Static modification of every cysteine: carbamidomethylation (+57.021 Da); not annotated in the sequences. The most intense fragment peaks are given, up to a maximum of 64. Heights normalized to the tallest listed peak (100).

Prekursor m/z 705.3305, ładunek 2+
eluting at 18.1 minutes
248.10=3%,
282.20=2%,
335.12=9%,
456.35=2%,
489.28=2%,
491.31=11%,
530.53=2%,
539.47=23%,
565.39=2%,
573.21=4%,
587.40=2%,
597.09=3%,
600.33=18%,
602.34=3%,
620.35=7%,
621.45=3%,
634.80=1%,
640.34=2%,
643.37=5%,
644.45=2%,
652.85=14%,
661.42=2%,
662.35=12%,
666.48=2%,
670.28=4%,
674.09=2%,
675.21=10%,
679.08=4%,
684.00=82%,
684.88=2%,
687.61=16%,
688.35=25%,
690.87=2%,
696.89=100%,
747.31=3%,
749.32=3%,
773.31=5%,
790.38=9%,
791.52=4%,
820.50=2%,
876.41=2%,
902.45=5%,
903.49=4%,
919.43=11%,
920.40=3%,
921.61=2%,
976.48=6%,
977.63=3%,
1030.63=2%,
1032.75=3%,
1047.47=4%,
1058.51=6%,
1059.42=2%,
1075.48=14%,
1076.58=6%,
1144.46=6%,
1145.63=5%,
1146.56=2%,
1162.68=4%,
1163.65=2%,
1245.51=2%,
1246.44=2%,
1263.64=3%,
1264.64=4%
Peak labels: y(2) +TK = 248.10, y(3) +S = 335.12, y(5) +GV = 491.31, y(6) +E = 620.35, y(7) +E = 749.32, y(10)(2+) +RTA = 539.47, y(12)(2+) +SD = 640.34, b(4) = 489.28, b(6) +TA = 661.42, b(7) +E = 790.38, b(8) +E = 919.43, b(9) +G = 976.48, b(10) +V = 1075.48, b(12) +ST = 1263.64, y(6)-H2O = 602.34, b(5)-NH3 = 573.21, b(6)-H2O = 643.37, b(7)-NH3 = 773.31, b(8)-NH3 = 902.45, b(10)-NH3 = 1058.51, b(11)-H2O = 1144.46, a(10) = 1047.47, y(6)+i = 621.45, b(6)-H2O+i = 644.45, b(7)+i = 791.52, b(8)+i = 920.40, b(9)+i = 977.63, b(10)-NH3+i = 1059.42, b(10)+i = 1076.58
Assignment: [+43.0058]-SSDRTAEEGVSTK 90%
Intensity explained: 33%
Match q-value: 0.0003
Source protein: FMN-dependent NADH:quinone oxidoreductase 1 (azoR1, O35022)
Position in protein: 9-21
Species: Bacillus subtilis
Measured neutral mass: 1408.646 Da
Residues whose order the peaks leave open: S2-D3, T5-A6

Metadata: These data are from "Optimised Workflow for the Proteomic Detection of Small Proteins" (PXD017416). Taxonomy: Bacillus subtilis subsp. subtilis str. 168. Sample conditions: strain: 168 trp+; material: cells; extract: Lys-C digest; method: LTQ Orbitrap Elite, CID. Fragmentation was carried out by CID. Low-resolution MS/MS; allow 0.5 m/z on fragment masses.